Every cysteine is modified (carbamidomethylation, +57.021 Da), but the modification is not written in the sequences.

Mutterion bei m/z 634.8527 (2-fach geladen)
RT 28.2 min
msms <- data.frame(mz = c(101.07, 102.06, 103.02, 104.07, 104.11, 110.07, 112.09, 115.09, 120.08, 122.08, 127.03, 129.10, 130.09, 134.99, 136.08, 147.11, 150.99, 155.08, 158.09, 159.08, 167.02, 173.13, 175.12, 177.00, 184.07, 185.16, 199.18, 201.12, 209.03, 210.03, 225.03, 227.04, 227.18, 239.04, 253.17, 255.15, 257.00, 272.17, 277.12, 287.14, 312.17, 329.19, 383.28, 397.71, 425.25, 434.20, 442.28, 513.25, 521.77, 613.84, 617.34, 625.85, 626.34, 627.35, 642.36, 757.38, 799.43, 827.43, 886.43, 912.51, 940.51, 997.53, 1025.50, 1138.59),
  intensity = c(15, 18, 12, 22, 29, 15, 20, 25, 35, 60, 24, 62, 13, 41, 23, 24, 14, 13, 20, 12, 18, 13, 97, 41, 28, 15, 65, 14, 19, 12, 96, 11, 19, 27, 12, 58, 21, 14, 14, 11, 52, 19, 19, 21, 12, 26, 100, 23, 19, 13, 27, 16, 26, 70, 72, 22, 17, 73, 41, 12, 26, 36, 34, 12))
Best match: LLREDAELGPR
Match confidence: firm, 99%
Alternatives: none
PTMs: none | Intensity explained: 54% | Cleavages seen: 8 of 10 | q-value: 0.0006
Peaks accounted for: y1 = 175.12 | y2 = 272.17 | y3 = 329.19 | y4 = 442.28 | y6 = 642.36 | y7 = 757.38 | y8 = 886.43 | y9²⁺ = 521.77 | b2 = 227.18 | b3 = 383.28 | b5 = 627.35 | b7 = 827.43 | b8 = 940.51 | b9 = 997.53 | y1-NH3 = 158.09 | y2-NH3 = 255.15 | y3-NH3 = 312.17 | y4-NH3 = 425.25 | y9-NH3 = 1025.50 | y9-NH3²⁺ = 513.25 | y10-NH3 = 1138.59 | a2 = 199.18 | a7 = 799.43 | a8 = 912.51 | precursor-H2O²⁺ = 625.85 | precursor-NH3²⁺ = 626.34 | GP internal = 155.08 | immonium E = 102.06 | immonium R-NH3 = 112.09

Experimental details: Organism(s): Macrostomum lignano. Conditions of this sample: strain: DV1. Peptides were generated by digestion with trypsin. Instrument and fragmentation method: Q Exactive, HCD.